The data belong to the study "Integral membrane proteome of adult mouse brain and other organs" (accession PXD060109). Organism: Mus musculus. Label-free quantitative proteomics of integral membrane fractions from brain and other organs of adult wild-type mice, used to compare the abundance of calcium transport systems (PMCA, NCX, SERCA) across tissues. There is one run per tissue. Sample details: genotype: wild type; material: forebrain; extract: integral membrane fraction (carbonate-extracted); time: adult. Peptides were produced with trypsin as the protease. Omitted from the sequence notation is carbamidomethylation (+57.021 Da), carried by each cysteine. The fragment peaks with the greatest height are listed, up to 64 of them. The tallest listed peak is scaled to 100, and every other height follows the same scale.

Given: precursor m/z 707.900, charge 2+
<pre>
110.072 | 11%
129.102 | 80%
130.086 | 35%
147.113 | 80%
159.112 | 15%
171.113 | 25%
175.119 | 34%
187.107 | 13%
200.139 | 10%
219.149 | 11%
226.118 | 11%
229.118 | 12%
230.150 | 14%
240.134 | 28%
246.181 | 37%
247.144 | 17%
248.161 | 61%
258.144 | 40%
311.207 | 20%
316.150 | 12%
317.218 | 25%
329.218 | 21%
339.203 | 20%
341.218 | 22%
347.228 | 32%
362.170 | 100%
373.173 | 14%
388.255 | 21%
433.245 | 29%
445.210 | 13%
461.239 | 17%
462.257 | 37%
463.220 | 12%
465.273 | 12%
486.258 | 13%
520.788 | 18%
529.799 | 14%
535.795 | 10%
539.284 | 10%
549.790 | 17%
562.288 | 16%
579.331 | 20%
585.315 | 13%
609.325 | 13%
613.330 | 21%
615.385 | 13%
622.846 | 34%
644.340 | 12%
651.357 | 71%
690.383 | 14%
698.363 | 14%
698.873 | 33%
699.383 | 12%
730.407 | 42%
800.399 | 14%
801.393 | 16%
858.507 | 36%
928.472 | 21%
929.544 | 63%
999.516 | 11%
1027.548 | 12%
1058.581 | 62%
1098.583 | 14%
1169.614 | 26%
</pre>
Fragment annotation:
129.102  y1-H2O
130.086  y1-NH3
147.113  y1
159.112  int(SV-CO)
171.113  b2
187.107  int(SV)
200.139  int(AK)
229.118  int(VE)
230.150  a3
240.134  b3-H2O
246.181  y2
258.144  b3
316.150  int(SVE)
317.218  y3
339.203  b4-H2O
341.218  int(VAAV)
373.173  int(GSVE)
388.255  y4
465.273  y9++
486.258  b5
520.788  y10-H2O++
529.799  y10++
539.284  b6-H2O
549.790  b11++
579.331  y11++
585.315  b12++
615.385  y6
622.846  y12++
651.357  y13++
699.383  parent-NH3++
730.407  y7
858.507  y8
928.472  b9
929.544  y9
1027.548  b10
1058.581  y10
1098.583  b11
1169.614  b12
Leading candidate: IGSVEAKDQVAAVK
Conf.: high
Runners-up: n/a
Modified residues: none; Backbone bonds with an ion: 13 of 13; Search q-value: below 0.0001; From protein: Inactive dipeptidyl peptidase 10 (Dpp10, Q6NXK7); Species: Mus musculus; Precursor neutral mass: 1413.785 Da